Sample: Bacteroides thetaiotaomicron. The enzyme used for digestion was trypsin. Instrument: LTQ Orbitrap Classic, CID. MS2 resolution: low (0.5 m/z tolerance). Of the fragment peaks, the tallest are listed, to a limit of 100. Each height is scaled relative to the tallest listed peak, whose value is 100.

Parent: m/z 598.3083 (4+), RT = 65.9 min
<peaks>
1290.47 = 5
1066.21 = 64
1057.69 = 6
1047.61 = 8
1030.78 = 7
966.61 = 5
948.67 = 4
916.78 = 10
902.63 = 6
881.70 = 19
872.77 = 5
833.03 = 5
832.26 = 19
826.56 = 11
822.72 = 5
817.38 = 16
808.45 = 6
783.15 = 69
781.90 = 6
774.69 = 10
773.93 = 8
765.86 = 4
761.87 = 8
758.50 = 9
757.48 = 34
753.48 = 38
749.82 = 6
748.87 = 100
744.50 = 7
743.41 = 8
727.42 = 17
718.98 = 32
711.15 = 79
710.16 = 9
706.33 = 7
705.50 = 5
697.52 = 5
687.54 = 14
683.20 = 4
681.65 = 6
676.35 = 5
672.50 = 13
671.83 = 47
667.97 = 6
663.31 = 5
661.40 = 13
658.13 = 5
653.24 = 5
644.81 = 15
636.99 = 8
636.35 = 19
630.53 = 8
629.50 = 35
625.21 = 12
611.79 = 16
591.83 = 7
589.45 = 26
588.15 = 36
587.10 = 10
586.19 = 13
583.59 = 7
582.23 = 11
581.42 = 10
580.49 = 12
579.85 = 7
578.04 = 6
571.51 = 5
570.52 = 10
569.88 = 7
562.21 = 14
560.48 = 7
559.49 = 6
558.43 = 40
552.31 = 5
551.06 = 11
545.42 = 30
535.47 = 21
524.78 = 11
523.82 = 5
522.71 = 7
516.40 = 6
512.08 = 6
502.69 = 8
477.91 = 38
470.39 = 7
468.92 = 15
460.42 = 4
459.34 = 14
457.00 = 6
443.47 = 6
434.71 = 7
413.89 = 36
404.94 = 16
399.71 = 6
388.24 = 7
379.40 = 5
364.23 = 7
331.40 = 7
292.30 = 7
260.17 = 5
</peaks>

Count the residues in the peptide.
Peptide length = 21 residues.

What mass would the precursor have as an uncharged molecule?
2389.204 Da [(m/z − 1.00728) × 4].

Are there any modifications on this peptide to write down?
Nope.

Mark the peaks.
- 260.17: y2
- 331.40: y3
- 459.34: y4
- 558.43: y5
- 629.50: y6
- 757.48: y7
- 524.78: y9^2+
- 560.48: y10^2+
- 661.40: y12^2+
- 718.98: y13^2+
- 783.15: y14^2+
- 470.39: b4
- 727.42: b6
- 826.56: b7
- 413.89: b7^2+
- 477.91: b8^2+
- 535.47: b9^2+
- 636.35: b11^2+
- 671.83: b12^2+
- 753.48: b13^2+
- 817.38: b14^2+
- 881.70: b15^2+
- 966.61: b17^2+
- 1066.21: b19^2+
- 460.42: y4 13C
- 559.49: y5 13C
- 630.53: y6 13C
- 758.50: y7 13C

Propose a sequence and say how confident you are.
{"LRAEEQVQDMAAYQQAVQALK": 0.99}

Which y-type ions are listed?
y2, y3, y4, y5, y6, y7, y9, y10, y12, y13 and y14.

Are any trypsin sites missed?
The enzyme failed to cut after R2, giving a count of 1.

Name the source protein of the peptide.
DUF4251 domain-containing protein (BatF92_14120, A0A0P0FC02), residues 44 to 64.

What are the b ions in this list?
b4, b6, b7, b8, b9, b11, b12, b13, b14, b15, b17 and b19.